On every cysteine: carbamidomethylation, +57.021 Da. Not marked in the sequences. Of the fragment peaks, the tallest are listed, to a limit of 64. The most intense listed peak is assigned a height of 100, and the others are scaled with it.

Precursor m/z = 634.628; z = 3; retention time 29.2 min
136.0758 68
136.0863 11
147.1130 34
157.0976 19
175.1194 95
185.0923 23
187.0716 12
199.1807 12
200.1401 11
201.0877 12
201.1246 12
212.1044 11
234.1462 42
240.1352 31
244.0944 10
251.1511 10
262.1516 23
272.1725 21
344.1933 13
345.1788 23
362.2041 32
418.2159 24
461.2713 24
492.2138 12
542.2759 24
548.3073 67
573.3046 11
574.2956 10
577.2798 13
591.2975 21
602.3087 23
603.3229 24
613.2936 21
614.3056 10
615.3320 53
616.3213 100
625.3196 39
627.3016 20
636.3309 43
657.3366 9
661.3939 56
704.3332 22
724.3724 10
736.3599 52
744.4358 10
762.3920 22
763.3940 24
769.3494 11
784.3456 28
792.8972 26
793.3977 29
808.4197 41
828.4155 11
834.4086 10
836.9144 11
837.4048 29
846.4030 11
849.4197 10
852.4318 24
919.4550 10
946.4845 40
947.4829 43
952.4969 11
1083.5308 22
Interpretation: M[Oxidation]SMKEVDEQM[Oxidation]LSVQSK
ID confidence: 60%
Runners-up: MSM[Oxidation]KEVDEQM[Oxidation]LSVQSK, probability 40%
Protein: Tubulin beta-4A chain (TUBB4A, P04350); Location: 321-336
Peak annotations for the first candidate:
ion	m/z
y5	548.3073
y6	661.3939
y2	234.1462
y7	808.4197
y1	147.1130
y3	362.2041
y4	461.2713
y3-NH3	345.1788
precursor-CH4SO+++	613.2936
y3-H2O	344.1933
y8-NH3	919.4550
y14++	834.4086

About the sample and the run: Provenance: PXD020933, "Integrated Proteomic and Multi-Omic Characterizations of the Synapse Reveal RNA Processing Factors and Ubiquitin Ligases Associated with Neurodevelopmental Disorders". Species in the dataset: Homo sapiens and Mus musculus. Conditions of this sample: strain: hiPSC-derived induced neurons; material: induced neurons; time: 3 weeks; extract: postsynaptic density fraction. Proteins were digested with trypsin. Spectra were acquired by HCD fragmentation; the instrument was Q Exactive.